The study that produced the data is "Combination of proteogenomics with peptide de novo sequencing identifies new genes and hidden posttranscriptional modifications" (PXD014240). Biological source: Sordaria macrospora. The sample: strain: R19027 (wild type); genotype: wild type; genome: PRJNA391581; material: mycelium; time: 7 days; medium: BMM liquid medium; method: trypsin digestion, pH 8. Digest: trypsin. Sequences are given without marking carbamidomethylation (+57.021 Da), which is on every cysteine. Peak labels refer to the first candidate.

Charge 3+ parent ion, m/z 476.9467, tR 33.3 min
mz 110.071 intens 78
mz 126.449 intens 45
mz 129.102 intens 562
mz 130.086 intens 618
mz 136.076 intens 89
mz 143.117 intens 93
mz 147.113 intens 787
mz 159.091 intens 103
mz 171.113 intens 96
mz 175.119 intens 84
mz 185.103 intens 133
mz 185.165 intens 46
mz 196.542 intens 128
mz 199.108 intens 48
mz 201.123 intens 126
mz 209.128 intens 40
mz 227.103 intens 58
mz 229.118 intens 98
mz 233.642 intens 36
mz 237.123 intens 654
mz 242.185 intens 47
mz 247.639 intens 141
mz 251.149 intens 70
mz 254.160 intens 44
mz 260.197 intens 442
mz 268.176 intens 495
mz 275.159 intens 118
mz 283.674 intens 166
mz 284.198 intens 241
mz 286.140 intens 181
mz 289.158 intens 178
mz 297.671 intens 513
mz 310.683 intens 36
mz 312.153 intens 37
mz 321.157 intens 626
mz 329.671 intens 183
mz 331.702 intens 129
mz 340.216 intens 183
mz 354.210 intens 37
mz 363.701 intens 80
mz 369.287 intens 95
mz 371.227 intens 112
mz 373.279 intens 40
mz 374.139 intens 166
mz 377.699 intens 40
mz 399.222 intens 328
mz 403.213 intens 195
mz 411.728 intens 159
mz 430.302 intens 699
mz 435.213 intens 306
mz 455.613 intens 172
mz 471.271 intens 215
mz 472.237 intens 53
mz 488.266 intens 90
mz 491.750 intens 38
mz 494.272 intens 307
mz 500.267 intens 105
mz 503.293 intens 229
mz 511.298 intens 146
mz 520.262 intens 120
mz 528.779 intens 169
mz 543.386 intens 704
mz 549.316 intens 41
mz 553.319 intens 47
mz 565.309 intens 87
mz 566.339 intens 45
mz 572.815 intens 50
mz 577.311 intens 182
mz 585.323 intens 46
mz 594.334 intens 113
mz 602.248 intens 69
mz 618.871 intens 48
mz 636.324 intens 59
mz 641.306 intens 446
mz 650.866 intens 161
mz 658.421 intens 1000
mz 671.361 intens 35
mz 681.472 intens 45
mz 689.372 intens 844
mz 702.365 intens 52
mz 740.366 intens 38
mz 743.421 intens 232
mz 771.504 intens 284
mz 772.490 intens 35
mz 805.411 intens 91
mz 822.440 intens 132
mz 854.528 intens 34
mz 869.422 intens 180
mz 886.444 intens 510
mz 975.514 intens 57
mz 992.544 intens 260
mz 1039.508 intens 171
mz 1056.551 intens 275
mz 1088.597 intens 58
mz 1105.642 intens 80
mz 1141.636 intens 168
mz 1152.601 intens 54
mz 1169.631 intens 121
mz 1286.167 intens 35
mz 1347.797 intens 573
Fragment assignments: y1-H2O at 129.102, y1-NH3 at 130.086, internal-IG-CO at 143.117, y1 at 147.113, internal-IG at 171.113, internal-PE-CO at 199.108, internal-ID-CO at 201.123, internal-PE at 227.103, internal-ID at 229.118, y2-H2O at 242.185, b4-NH3^2 at 247.639, internal-RP at 254.160, y2 at 260.197, b2-NH3 at 268.176, internal-IGL at 284.198, internal-DIG at 286.140, b5-NH3^2 at 321.157, b5^2 at 329.671, y3 at 373.279, internal-PEM[Oxidation] at 374.139, b6-NH3^2 at 377.699, internal-IDIG at 399.222, y4 at 430.302, b7-NH3^2 at 435.213, precursor-CH4SO^3 at 455.613, precursor-NH3^3 at 471.271, b8-NH3^2 at 491.750, b4-NH3 at 494.272, b8^2 at 500.267, b4 at 511.298, b9-NH3^2 at 520.262, b9^2 at 528.779, y5 at 543.386, y10^2 at 572.815, b10^2 at 585.323, b5-CH4SO at 594.334, internal-PEM[Oxidation]ID at 602.248, y11-CH4SO^2 at 618.871, b5-NH3 at 641.306, y11^2 at 650.866, y7 at 771.504, y8-CH4SO at 854.528, b7-NH3 at 869.422, b7 at 886.444, b9 at 1056.551, b10-CH4SO at 1105.642, a10 at 1141.636, b10-NH3 at 1152.601, b10 at 1169.631
What it could be:
* KRPEM[Oxidation]IDIGLIK [99%]
Modifications: oxidation on M5
Precursor mass error: +0.9 ppm
Explained intensity: 58%
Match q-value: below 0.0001
Protein match: Heterokaryon incompatibility domain-containing protein (SMACR_08522, A0A8S8ZHQ2)
Protein positions: 247-258
Species: Sordaria macrospora